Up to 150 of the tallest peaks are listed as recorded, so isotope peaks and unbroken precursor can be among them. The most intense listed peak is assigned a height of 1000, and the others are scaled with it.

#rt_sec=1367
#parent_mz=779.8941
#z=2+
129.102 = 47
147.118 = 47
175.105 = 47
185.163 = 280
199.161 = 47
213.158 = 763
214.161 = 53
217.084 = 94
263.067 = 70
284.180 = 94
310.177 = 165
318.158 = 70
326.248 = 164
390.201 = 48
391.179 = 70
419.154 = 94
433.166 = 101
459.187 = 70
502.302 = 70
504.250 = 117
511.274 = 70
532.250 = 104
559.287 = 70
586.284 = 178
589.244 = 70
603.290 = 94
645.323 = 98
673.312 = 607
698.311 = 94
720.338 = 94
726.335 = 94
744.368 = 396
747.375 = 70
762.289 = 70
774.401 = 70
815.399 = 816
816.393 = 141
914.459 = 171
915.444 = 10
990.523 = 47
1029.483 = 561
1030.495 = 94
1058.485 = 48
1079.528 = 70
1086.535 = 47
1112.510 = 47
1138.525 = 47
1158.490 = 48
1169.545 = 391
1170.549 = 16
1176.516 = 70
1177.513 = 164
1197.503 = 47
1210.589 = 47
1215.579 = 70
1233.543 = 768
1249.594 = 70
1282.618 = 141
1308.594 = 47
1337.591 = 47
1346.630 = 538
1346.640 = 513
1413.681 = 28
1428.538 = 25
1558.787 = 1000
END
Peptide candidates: {"IVIGM[Oxidation]DVAASEFYK": 0.99}
Modifications: oxidation on M5; Chemical formula: C71H111N15O22S; Explained intensity: 70%; Cleavages seen: 10 of 13; Protein: phosphopyruvate hydratase (eno1a, A0A8C4I1K9); Taxon: Dicentrarchus labrax; Observed mass: 1557.774 Da
Ions assigned:
ion	m/z
y1-H2O	129.102
a2	185.163
b2	213.158
b2 M+1	214.161
int(M[Oxidation]D)	263.067
y2	310.177
b3	326.248
y4	586.284
b6	645.323
y5	673.312
y6-H2O	726.335
y6	744.368
y7	815.399
y8	914.459
y9	1029.483
y9 M+1	1030.495
y10-H2O	1158.490
y11-CH4SO	1169.545
y11-CH4SO M+1	1170.549
y10	1176.516
y11	1233.543
b12	1249.594
y12-CH4SO	1282.618
y12	1346.630
precursor	1558.787

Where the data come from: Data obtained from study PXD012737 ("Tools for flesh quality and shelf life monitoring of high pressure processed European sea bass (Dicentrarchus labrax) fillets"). Sample species: Dicentrarchus labrax. Experimental condition: run type: pooled QC. The peptides come from proteins digested with trypsin. Measurements were performed with TripleTOF 5600 as the instrument.